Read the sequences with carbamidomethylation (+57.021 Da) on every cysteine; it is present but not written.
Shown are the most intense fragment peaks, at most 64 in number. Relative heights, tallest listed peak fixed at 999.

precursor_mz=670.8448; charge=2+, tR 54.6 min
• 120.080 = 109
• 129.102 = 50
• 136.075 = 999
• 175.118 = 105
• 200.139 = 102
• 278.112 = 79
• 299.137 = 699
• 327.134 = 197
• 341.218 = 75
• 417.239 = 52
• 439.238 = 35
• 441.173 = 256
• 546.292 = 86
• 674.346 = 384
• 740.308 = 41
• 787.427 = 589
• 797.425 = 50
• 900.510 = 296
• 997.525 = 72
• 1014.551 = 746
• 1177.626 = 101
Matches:
1) YYNLLQELER | 99%
Theoretical neutral mass: 1339.6772 Da | Error: -1.6 ppm | Share of listed intensity explained: 92% | Bond coverage: 8 of 9 | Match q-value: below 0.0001 | Protein: SH3 domain-containing protein (pix-1, Q21430) | Residues: 231-240 | Protein's organism: Caenorhabditis elegans
Assigned peaks:
| m/z | ion |
|---|---|
| 136.075 | imm(Y) |
| 175.118 | y1 |
| 278.112 | int YN |
| 299.137 | a2 |
| 327.134 | b2 |
| 341.218 | int NLL |
| 417.239 | y3 |
| 441.173 | b3 |
| 546.292 | y4 |
| 674.346 | y5 |
| 787.427 | y6 |
| 900.510 | y7 |
| 997.525 | y8-NH3 |
| 1014.551 | y8 |
| 1177.626 | y9 |

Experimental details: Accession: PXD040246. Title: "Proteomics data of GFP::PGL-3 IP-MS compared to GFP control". Species: Caenorhabditis elegans. Immunoprecipitation-mass spectrometry was used to identify protein components of PGL granules in heat-stressed Caenorhabditis elegans embryos. GFP::PGL-3 was pulled down with GFP-Trap beads from extracts of embryos grown at 26 °C and compared with a GFP-only control pull-down. The sample: material: embryos; treatment: heat stress (26 °C); extract: GFP-Trap immunoprecipitation. Peptides were generated by digestion with trypsin. The instrument in this experiment was Orbitrap Exploris 480; ions were fragmented by HCD.